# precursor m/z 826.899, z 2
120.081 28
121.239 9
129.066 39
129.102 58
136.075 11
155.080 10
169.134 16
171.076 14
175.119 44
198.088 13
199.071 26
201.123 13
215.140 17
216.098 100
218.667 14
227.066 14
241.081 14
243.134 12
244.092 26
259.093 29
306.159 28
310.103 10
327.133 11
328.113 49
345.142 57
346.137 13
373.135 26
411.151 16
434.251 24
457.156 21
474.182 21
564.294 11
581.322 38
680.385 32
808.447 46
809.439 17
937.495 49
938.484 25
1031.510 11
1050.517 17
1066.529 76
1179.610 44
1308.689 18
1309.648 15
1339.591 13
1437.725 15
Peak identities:
175.119  y1 +R
306.159  y2 +M
434.251  y3 +K
581.322  y4 +F
680.385  y5 +V
808.447  y6 +Q
937.495  y7 +E
1066.529  y8 +E
1179.610  y9 +L
1437.725  y11 +EE
216.098  b2 +TN
345.142  b3 +E
474.182  b4 +E
564.294  y4-17
198.088  b2-18
199.071  b2-17
327.133  b3-18
328.113  b3-17
457.156  b4-17
215.140  int(EL-28)
241.081  int(EE-18)
243.134  int(EL)
244.092  int(NE)
259.093  int(EE)
373.135  int(NEE)
120.081  imm. F
Proposed peptide: TNEELEEQVFKMR
Confidence in the match: 99%
Competing matches: none found
Theoretical neutral mass: 1651.7876 Da | Matched intensity: 71% | Bond coverage: 11 of 12 | Precursor neutral mass: 1651.783 Da

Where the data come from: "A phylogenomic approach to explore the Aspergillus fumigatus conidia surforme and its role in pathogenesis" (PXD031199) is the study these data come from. Sample conditions: material: conidial surface peptides (trypsin shaving); medium: potato dextrose agar. Proteolytic enzyme: trypsin. MS instrument: Q Exactive HF.